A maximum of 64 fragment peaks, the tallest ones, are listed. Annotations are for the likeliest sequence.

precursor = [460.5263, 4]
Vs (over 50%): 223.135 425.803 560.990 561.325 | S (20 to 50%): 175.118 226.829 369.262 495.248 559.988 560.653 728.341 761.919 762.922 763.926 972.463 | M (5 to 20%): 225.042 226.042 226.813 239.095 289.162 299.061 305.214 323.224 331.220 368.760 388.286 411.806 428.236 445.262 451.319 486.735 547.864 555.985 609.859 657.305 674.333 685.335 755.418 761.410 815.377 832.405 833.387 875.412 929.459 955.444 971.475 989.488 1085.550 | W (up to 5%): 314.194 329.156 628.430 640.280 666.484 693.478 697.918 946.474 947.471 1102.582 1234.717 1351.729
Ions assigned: 175.118 y1 | 331.220 y2 | 445.262 y3 | 223.135 y3++ | 674.333 y5 | 989.488 y8 | 495.248 y8++ | 1102.582 y9 | 369.262 b1++ | 425.803 b2++ | 547.864 b4++ | 697.918 b7++ | 314.194 y2-NH3 | 428.236 y3-NH3 | 657.305 y5-NH3 | 329.156 y5-NH3++ | 728.341 y6-NH3 | 875.412 y7-NH3 | 971.475 y8-H2O | 972.463 y8-NH3 | 486.735 y8-NH3++ | 1085.550 y9-NH3 | 305.214 tag ion
Assignment: (+304.21)-K(+304.21)LPFANDNRR
Confidence: 99%
PTMs: a TMTpro tag on the N-terminus and a TMTpro tag on K1 | Chemical formula: C69[13C]14H137N21[15N]4O21 | Precursor error: -0.6 ppm | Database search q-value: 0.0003 | Protein: Endonuclease/exonuclease/phosphatase domain-containing protein (Bd3586, Q6MHG0) | Position in protein: 222-231 | Protein's organism: Bdellovibrio bacteriovorus

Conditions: Taxonomy: Bdellovibrio bacteriovorus HD100. Conditions of this sample: strain: HD100 and K-12 MG1655; material: cell pellet; genotype: wild type; medium: Ca/HEPES buffer. Protease used: trypsin. Measured on Orbitrap Fusion Lumos.